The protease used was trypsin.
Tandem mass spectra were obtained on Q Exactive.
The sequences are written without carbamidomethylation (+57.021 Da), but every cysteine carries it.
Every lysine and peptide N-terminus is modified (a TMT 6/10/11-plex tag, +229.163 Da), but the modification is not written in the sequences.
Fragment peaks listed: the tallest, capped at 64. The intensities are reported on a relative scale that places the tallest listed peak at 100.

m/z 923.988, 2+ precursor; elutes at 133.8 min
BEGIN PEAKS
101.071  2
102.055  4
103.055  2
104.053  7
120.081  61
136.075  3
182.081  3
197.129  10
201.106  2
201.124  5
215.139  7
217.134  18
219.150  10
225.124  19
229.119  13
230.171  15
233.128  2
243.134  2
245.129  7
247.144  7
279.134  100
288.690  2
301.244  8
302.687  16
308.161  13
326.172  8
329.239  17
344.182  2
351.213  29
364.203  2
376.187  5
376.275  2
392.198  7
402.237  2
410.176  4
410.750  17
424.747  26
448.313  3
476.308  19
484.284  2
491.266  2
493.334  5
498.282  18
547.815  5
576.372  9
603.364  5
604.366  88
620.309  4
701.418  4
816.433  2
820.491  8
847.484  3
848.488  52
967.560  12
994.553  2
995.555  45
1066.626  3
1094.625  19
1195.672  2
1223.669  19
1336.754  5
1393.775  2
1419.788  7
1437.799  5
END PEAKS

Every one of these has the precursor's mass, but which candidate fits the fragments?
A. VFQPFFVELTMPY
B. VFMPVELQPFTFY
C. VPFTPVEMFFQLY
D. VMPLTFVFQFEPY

Option A. Matches (b and y ions) = 13 for A, 3 for B, 2 for C and 3 for D.

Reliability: firm, 99%
Fragment assignments: 101.071 is immonium Q, 102.055 is immonium E, 104.053 is immonium M, 120.081 is immonium F, 136.075 is immonium Y, 182.081 is y1, 197.129 is internal LT-H2O, 201.124 is internal VE-CO, 215.139 is internal LT, 217.134 is internal PF-CO, 219.150 is internal FV-CO, 225.124 is internal EL-H2O, 229.119 is internal VE, 230.171 is tag ion, 243.134 is internal EL, 245.129 is internal PF, 247.144 is internal FV, 279.134 is y2, 301.244 is a1, 326.172 is internal ELT-H2O, 329.239 is b1, 344.182 is internal ELT, 376.187 is internal FVE, 392.198 is internal PFF, 410.176 is y3, 448.313 is a2, 476.308 is b2, 491.266 is internal PFFV, 576.372 is a3, 604.366 is b3, 620.309 is internal PFFVE, 701.418 is b4, 820.491 is a5, 848.488 is b5, 967.560 is a6, 995.555 is b6, 1066.626 is a7, 1094.625 is b7, 1195.672 is a8, 1223.669 is b8, 1336.754 is b9, 1419.788 is b10-H2O, 1437.799 is b10